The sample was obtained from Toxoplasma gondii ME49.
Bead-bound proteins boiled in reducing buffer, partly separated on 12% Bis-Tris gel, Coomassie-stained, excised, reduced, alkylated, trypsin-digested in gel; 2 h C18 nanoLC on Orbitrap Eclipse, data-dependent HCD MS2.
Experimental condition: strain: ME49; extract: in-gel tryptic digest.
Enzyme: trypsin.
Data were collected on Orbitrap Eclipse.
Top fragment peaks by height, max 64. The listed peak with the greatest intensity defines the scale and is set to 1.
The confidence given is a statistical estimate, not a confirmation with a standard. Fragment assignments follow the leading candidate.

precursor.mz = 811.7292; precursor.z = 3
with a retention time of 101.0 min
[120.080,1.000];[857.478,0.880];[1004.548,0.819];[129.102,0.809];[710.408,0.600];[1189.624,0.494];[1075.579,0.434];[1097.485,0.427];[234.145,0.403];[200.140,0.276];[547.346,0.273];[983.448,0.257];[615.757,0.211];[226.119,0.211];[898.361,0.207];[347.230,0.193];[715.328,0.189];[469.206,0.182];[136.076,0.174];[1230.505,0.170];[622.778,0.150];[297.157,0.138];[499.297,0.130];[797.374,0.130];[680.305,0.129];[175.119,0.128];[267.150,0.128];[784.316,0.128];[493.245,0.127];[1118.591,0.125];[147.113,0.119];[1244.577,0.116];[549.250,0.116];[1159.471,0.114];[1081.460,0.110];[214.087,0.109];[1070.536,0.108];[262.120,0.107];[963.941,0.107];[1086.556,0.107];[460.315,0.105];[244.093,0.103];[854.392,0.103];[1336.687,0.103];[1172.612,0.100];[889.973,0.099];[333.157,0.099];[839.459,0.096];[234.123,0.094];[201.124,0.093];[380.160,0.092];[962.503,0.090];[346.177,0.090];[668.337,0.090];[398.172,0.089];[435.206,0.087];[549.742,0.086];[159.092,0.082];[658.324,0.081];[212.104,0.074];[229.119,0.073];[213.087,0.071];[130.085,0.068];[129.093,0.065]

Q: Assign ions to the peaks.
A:
* 147.113 = y1 +K
* 234.145 = y2 +S
* 347.230 = y3 +I
* 460.315 = y4 +L
* 547.346 = y5 +S
* 710.408 = y6 +Y
* 857.478 = y7 +F
* 1004.548 = y8 +F
* 1075.579 = y9 +A
* 1189.624 = y10 +N
* 1336.687 = y11 +F
* 200.140 = b2 +AK
* 668.337 = b7
* 797.374 = b8 +E
* 854.392 = b9 +G
* 983.448 = b10 +E
* 1097.485 = b11 +N
* 549.250 = b11^2+
* 622.778 = b12^2+ +F
* 715.328 = b14^2+ +NA
* 129.102 = y1-H2O
* 130.085 = y1-NH3
* 839.459 = y7-H2O
* 1172.612 = y10-NH3
* 201.124 = int(SL)
* 226.119 = int(PQ)
* 234.123 = int(NF-CO)
* 244.093 = int(EN)
* 262.120 = int(NF)
* 297.157 = int(PQA)
* 333.157 = int(FNA)
* 380.160 = int(FYS-H2O)
* 398.172 = int(FYS)
* 469.206 = int(PQAGD)
* 120.080 = immonium F
* 136.076 = immonium Y

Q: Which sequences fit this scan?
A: AKPQAGDEGENFNAFFYSLISK [99%]

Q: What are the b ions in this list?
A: b2, b7, b8, b9, b10, b11, b12 and b14.

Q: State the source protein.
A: DNA 3'-5' helicase (TGME49_269660, S8G9E4), residues 805 to 826.

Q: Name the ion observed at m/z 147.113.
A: Assignment for m/z 147.113: y1, i.e. the last residue (K), charge 1+.